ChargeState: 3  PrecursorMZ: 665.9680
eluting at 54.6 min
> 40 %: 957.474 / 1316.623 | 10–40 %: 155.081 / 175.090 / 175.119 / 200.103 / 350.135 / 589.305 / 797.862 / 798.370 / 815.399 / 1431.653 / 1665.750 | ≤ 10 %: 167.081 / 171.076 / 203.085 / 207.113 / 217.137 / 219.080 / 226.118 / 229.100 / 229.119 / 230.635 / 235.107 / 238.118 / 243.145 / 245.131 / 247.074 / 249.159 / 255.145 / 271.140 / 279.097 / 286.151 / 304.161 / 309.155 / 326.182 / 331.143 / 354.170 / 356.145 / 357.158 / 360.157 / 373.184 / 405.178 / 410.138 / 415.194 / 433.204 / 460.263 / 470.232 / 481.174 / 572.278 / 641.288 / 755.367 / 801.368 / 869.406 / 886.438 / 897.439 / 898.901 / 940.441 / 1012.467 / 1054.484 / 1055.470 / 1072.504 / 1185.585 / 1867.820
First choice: GAAMAYDMIDAAPEERER
How sure: 0.99
Error: -0.2 ppm; Matched intensity: 81%; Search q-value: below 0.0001; From protein: Elongation factor Tu (tuf, A0A0B6AH72); Location: 43-60
Fragment assignments:
| m/z | ion |
|---|---|
| 175.090 | AM-28 internal |
| 175.119 | y1 |
| 200.103 | b3 |
| 203.085 | AM internal |
| 207.113 | AY-28 internal |
| 217.137 | MI-28 internal |
| 219.080 | DM-28 internal |
| 229.119 | ID internal |
| 230.635 | y3(2+) |
| 235.107 | AY internal |
| 245.131 | MI internal |
| 247.074 | DM internal |
| 279.097 | YD internal |
| 286.151 | y2-18 |
| 304.161 | y2 |
| 331.143 | b4 |
| 350.135 | AYD internal |
| 356.145 | PEE internal |
| 360.157 | DMI internal |
| 410.138 | YDM internal |
| 415.194 | EER internal |
| 460.263 | y3 |
| 470.232 | y8-18(2+) |
| 481.174 | MAYD internal |
| 572.278 | y4-17 |
| 589.305 | y4 |
| 641.288 | PEERE internal |
| 797.862 | y13(2+) |
| 798.370 | y6-17 |
| 815.399 | y6 |
| 869.406 | y7-17 |
| 886.438 | y7 |
| 898.901 | y15(2+) |
| 940.441 | y8-17 |
| 957.474 | y8 |
| 1054.484 | y9-18 |
| 1055.470 | y9-17 |
| 1072.504 | y9 |
| 1185.585 | y10 |
| 1316.623 | y11 |
| 1431.653 | y12 |
| 1665.750 | y14 |
| 1867.820 | y16 |

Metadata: Origin (species): Priestia megaterium NBRC 15308 = ATCC 14581. The study examines the expression of two isoleucyl-tRNA synthetase genes (ileS1, constitutive; ileS2, stress-induced and conferring mupirocin resistance) in Priestia megaterium. Cells were grown under control conditions and with mupirocin, and their proteomes were analysed. Conditions of this sample: strain: NBRC 15308 (ATCC 14581). Digestion enzyme: trypsin. Measured on Q Exactive.